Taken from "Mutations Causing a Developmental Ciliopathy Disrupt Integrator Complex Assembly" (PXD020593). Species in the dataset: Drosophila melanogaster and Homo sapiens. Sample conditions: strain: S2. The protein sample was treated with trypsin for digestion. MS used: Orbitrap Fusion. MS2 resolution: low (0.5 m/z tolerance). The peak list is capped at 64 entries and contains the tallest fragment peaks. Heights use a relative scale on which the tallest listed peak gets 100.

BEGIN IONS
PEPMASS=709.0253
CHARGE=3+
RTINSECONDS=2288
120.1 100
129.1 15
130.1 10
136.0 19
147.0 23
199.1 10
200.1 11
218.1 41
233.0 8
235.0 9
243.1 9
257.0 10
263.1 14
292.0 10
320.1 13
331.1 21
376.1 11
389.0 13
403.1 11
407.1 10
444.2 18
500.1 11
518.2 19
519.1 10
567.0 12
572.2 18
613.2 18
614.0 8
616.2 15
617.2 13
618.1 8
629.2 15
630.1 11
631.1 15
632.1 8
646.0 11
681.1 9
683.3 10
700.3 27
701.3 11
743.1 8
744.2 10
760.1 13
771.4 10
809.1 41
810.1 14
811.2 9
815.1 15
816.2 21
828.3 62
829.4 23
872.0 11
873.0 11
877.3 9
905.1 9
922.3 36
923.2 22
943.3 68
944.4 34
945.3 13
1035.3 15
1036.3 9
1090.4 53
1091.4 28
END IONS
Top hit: YQDC[Carbamidomethyl]LELLFDGAQQLIAK [secure]
Modified residues: carbamidomethylation on C4 | Formula: C95H149N23O30S | Calculated monoisotopic mass: 2124.0561 Da | Precursor error: -1.0 ppm | Intensity explained: 63% | Backbone bonds with an ion: 15 of 17 | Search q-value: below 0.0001 | Protein match: Golgi to ER traffic protein 4 homolog (CG9853, Q9VN19) | Observed mass: 2124.054 Da | Order taken from the database: Y1-Q2, L5-E6
Peak identities: y1 (147.0) | y2 (218.1) | y3 (331.1) | y4 (444.2) | y5 (572.2) | y6 (700.3) | y7 (771.4) | y8 (828.3) | y9 (943.3) | y10 (1090.4) | b2 (292.0) | b3 (407.1) | b4 (567.0) | b6 (809.1) | b7 (922.3) | b8 (1035.3) | y6-NH3 (683.3) | b3-H2O (389.0) | imm. F (120.1) | imm. Y (136.0) | y6+i (701.3) | b6+i (810.1) | y8+i (829.4) | b7+i (923.2) | y9+i (944.4) | b8+i (1036.3) | y10+i (1091.4)